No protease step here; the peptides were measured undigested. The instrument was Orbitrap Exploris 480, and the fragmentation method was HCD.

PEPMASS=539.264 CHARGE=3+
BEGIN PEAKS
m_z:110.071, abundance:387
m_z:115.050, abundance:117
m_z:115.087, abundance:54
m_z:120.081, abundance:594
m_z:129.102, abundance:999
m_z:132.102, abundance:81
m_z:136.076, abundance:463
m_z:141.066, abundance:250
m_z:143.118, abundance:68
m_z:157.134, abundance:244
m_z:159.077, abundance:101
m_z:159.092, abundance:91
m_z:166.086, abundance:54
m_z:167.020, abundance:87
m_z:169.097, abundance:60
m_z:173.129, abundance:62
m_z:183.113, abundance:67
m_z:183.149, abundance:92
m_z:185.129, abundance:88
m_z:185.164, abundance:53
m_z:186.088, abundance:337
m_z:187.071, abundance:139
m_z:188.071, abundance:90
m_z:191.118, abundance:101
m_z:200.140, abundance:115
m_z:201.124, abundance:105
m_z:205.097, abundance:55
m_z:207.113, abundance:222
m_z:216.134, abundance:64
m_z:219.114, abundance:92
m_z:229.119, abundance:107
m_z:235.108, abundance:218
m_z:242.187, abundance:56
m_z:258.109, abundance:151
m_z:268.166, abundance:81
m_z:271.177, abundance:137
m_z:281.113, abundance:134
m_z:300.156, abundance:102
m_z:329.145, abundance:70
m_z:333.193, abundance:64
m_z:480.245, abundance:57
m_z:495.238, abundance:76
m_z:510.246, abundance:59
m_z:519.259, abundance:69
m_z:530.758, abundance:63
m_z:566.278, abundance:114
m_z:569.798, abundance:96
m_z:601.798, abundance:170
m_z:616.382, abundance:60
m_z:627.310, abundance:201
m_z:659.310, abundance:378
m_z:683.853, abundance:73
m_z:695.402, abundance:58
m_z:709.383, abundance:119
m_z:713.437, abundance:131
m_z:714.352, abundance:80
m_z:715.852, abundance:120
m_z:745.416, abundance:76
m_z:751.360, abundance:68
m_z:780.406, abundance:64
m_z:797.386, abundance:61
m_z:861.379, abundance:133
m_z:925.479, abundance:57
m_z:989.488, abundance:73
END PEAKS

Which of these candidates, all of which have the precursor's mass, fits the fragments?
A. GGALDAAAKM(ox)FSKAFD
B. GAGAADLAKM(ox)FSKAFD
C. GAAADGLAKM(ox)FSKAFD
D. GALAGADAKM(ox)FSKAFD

The answer is A. The matched b and y ions number 13 for A, 10 for B, 8 for C and 8 for D.

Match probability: 99%
Ions assigned:
imm. F: 120.081
y12^2+: 659.310
b3: 186.088
b8: 627.310
y11^2+: 601.798
internal-DAA: 258.109
internal-AAK: 271.177
y2: 281.113
y7: 861.379
y13^2+: 715.852
b2: 115.050
y10^2+: 566.278
internal-ALD: 300.156
y11-CH4SO^2+: 569.798
y6: 714.352
y8^2+: 495.238
y13-CH4SO^2+: 683.853
internal-DAAA: 329.145
y9^2+: 530.758
y7-CH4SO: 797.386
y4: 480.245
y8-CH4SO: 925.479